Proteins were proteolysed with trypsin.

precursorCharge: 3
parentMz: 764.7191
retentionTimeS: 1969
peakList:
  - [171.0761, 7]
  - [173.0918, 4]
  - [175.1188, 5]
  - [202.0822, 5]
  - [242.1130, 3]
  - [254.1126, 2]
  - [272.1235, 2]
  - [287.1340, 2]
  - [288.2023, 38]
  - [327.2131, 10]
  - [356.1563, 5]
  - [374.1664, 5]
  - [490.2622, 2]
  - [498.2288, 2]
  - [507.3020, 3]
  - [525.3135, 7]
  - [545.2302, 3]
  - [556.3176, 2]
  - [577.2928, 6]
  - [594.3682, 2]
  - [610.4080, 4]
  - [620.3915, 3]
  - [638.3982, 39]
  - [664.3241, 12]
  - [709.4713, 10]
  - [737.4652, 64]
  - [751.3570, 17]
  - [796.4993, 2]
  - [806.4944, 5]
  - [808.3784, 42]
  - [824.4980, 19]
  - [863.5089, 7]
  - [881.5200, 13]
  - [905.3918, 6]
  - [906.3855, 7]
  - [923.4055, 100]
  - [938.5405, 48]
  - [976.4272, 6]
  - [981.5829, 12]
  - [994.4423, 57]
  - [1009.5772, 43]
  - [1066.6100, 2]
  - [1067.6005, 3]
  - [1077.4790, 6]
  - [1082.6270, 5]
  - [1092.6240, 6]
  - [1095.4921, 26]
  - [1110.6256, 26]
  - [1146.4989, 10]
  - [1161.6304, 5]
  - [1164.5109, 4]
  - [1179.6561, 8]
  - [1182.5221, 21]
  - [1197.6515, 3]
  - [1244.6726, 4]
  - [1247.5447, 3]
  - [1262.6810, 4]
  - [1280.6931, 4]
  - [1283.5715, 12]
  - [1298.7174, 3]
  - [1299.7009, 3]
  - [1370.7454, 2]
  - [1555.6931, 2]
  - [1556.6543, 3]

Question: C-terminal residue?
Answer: Arginine (R)

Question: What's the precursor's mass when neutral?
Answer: A neutral mass of 2291.135 Da follows from (m/z − 1.00728) × 3.

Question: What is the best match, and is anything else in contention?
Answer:
1) RVAPTLVSGGATSTAN[Deamidated]GSSSSDLR | high, 99%

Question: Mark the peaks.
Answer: {"923.4055": "y9", "737.4652": "b7", "994.4423": "y10", "938.5405": "b10", "1009.5772": "b11", "808.3784": "y8", "638.3982": "b6", "288.2023": "y2", "1110.6256": "b12", "1095.4921": "y11", "1182.5221": "y12", "824.4980": "b8", "751.3570": "y7", "881.5200": "b9", "664.3241": "y6", "981.5829": "a11", "1283.5715": "y13", "709.4713": "a7", "327.2131": "b3", "1179.6561": "b13-H2O", "906.3855": "y9-NH3", "525.3135": "b5", "863.5089": "b9-H2O", "1092.6240": "b12-H2O", "577.2928": "y5", "1077.4790": "y11-H2O", "976.4272": "y10-H2O", "905.3918": "y9-H2O", "1082.6270": "a12", "202.0822": "internal SGG", "806.4944": "b8-H2O", "175.1188": "y1", "1164.5109": "y12-H2O", "1280.6931": "b14-H2O", "173.0918": "internal AT", "1197.6515": "b13", "620.3915": "b6-H2O", "507.3020": "b5-H2O", "1555.6931": "y17", "490.2622": "y4", "287.1340": "internal GGAT", "796.4993": "a8"}